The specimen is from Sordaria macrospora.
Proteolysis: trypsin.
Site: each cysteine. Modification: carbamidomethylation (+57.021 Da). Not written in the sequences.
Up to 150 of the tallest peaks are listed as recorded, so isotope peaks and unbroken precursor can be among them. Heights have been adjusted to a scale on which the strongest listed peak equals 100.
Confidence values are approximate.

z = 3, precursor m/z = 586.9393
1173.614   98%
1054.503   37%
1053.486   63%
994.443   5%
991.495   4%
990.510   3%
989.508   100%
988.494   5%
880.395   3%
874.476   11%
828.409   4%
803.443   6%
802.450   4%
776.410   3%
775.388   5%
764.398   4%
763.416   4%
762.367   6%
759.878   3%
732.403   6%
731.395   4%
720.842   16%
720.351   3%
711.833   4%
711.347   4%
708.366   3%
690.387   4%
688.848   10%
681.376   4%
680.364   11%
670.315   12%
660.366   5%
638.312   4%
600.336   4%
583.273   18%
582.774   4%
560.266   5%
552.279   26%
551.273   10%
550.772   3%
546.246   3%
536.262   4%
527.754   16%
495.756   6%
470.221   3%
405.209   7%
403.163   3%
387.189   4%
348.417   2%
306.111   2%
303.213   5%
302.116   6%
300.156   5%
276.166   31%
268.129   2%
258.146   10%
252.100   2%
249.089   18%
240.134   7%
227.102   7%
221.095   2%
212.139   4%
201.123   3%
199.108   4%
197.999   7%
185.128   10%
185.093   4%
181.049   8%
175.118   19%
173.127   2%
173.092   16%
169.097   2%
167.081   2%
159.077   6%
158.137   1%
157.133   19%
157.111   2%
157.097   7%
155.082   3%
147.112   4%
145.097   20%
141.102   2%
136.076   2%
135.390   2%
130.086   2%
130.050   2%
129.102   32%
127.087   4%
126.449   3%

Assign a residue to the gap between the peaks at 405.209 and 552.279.
The gap equals 147.070 and corresponds to phenylalanine (F), which has a residue mass of 147.068.

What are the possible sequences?
ATM(ox)TGVEPEM(ox)KFETR (99%)

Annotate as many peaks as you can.
y1 = 175.118, y2 = 276.166, y3 = 405.209, y4 = 552.279, y5 = 680.364, y8 = 1053.486, y12++ = 720.351, b2 = 173.092, y4-NH3++ = 268.129, y7-NH3++ = 470.221, y8-CH4SO = 989.508, y9-H2O++ = 582.774, y9-NH3++ = 583.273, y12-H2O++ = 711.347, y12-NH3++ = 711.833, b2-H2O = 155.082, b3-H2O = 302.116, b4-H2O = 403.163, a2 = 145.097, internal-TGV-H2O = 240.134, internal-TGV = 258.146, internal-M(ox)TG = 306.111, internal-TGVE = 387.189, y8-CH4SO iso1 = 990.510

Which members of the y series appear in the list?
y1, y2, y3, y4, y5, y8 and y12.

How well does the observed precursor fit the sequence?
By calculation the m/z is 586.9394, which means an error of -0.2 ppm.

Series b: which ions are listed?
b2.

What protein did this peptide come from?
Rab GDP dissociation inhibitor (SMACR_01701, A0A8S9A132), residues 282 to 296.